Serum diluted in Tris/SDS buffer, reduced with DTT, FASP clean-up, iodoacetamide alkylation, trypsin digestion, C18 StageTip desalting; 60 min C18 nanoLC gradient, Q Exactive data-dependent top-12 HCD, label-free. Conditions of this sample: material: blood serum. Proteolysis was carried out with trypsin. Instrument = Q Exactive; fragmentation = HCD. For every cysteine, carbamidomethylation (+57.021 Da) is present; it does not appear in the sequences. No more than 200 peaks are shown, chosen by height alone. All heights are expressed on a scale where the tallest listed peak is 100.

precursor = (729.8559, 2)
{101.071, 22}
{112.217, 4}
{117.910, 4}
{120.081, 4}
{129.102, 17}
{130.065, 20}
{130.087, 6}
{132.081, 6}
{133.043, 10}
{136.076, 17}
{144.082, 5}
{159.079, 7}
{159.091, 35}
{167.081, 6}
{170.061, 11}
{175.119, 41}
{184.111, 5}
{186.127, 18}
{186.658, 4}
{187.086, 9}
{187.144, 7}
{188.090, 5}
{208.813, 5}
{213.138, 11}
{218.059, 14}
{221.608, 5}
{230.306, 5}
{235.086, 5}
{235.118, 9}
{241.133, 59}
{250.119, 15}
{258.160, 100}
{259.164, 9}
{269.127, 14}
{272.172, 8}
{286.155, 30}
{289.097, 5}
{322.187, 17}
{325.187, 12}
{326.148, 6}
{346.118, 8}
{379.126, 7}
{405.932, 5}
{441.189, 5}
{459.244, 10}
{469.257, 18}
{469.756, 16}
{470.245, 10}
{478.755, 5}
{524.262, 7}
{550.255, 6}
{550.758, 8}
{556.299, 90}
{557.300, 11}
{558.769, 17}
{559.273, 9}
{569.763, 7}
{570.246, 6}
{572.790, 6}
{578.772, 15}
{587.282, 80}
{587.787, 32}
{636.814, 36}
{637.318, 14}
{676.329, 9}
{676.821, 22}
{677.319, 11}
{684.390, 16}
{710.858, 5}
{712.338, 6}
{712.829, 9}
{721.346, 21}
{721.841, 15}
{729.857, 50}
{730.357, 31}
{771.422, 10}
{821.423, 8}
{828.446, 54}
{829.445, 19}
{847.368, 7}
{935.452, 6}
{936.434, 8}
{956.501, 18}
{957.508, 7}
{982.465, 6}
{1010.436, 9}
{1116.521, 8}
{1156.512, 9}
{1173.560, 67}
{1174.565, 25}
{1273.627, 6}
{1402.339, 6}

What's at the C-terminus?
That is arginine (R).

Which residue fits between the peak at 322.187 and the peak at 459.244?
The distance between the peaks is 137.057, which fits the residue mass of histidine (H), 137.059.

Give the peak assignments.
y1 175.119, y2 322.187, y3 459.244, y4 556.299, y5 684.390, y6 771.422, y7 828.446, y8 956.501, y8 2+ 478.755, y9 1116.521, y9 2+ 558.769, y10 1173.560, y10 2+ 587.282, y11 2+ 636.814, b2 286.155, y8-NH3 2+ 470.245, y9-NH3 2+ 550.255, y10-NH3 1156.512, y10-NH3 2+ 578.772, b9-H2O 982.465, a2 258.160, prec-NH3 2+ 721.346, prec 2+ 729.857, int(GC) 218.059, int(PH) 235.118, int(CQ) 289.097, int(GCQ) 346.118, Imm-Q 101.071, Imm-F 120.081, Imm-C(cam) 133.043, Imm-W 159.091, a2 iso1 259.164, y9-NH3 2+ iso1 550.758, y4 iso1 557.300, y9 2+ iso1 559.273, y10 2+ iso1 587.787, y11 2+ iso1 637.318, prec 2+ iso1 730.357, y7 iso1 829.445, y8 iso1 957.508, y10 iso1 1174.565

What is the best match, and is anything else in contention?
WVGCQGSKPHFR (99%)

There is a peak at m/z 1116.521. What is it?
Peak at m/z 1116.521, assigned y9: the last 9 residues (CQGSKPHFR), charge 1+.

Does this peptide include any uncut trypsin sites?
No.